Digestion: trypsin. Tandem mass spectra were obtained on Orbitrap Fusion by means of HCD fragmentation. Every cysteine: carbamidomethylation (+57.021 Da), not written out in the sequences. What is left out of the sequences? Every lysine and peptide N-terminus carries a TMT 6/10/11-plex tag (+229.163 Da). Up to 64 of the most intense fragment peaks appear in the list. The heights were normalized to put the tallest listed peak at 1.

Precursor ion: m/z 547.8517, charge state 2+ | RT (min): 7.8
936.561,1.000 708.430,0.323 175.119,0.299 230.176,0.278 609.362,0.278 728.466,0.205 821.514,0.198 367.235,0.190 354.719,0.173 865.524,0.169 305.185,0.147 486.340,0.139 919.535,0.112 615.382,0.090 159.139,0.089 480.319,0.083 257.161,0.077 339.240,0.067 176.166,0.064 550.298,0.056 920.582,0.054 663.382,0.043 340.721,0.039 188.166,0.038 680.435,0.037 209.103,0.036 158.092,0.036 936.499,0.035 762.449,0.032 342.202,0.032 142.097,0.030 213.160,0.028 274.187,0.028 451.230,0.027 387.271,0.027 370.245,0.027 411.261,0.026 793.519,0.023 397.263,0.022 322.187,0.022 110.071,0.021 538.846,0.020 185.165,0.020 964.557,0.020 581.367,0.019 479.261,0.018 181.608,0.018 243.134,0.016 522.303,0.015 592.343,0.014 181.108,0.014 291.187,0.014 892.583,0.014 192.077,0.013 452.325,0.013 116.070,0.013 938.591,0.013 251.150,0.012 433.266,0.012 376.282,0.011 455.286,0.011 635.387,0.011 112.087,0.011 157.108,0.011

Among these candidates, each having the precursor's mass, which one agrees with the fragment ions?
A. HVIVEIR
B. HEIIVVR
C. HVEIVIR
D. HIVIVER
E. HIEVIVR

Answer: E, HIEVIVR. Matched b and y ions stand at 4 for A, 9 for B, 7 for C, 6 for D and 14 for E.

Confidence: 98%
Matched peaks: 175.119 (y_1); 274.187 (y_2); 387.271 (y_3); 486.340 (y_4); 615.382 (y_5); 728.466 (y_6); 367.235 (b_1); 480.319 (b_2); 609.362 (b_3); 708.430 (b_4); 354.719 (b_4++); 821.514 (b_5); 411.261 (b_5++); 920.582 (b_6); 157.108 (y_1-H2O); 158.092 (y_1-NH3); 257.161 (y_2-NH3); 370.245 (y_3-NH3); 339.240 (a_1); 452.325 (a_2); 581.367 (a_3); 680.435 (a_4); 793.519 (a_5); 892.583 (a_6); 538.846 (precursor-H2O++); 185.165 (int. VI-CO); 213.160 (int. VI); 243.134 (int. IE); 342.202 (int. IEV); 455.286 (int. IEVI); 110.071 (imm. H); 112.087 (imm. R-NH3)